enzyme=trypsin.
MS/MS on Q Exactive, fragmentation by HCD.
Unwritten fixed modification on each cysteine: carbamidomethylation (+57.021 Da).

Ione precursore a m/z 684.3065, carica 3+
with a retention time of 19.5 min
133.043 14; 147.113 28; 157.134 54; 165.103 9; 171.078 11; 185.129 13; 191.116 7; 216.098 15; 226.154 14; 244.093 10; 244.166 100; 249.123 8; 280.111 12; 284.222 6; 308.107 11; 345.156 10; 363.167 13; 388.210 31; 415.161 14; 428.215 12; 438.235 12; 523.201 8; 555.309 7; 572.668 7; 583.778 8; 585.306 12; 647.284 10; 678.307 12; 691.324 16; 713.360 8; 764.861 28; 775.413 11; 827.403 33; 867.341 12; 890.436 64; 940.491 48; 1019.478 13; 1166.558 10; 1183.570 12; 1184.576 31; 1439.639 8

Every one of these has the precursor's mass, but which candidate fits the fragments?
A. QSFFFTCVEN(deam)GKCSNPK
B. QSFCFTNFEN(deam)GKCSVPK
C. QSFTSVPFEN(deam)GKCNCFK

B, i.e. QSFCFTNFEN(deam)GKCSVPK.

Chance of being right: 0.99
Identified fragments: 147.113 [y1 +K], 244.166 [y2 +P], 775.413 [y7], 388.210 [y7++], 890.436 [y8 +N(deam)], 1019.478 [y9 +E], 1166.558 [y10 +F], 583.778 [y10++], 691.324 [y12++ +TN], 764.861 [y13++ +F], 216.098 [b2 +QS], 363.167 [b3 +F], 523.201 [b4 +C], 226.154 [y2-H2O], 345.156 [b3-H2O], 867.341 [b7-H2O], 678.307 [precursor-H2O+++], 249.123 [internal FT], 280.111 [internal FC-CO], 308.107 [internal FC], 133.043 [Imm-C(cam)]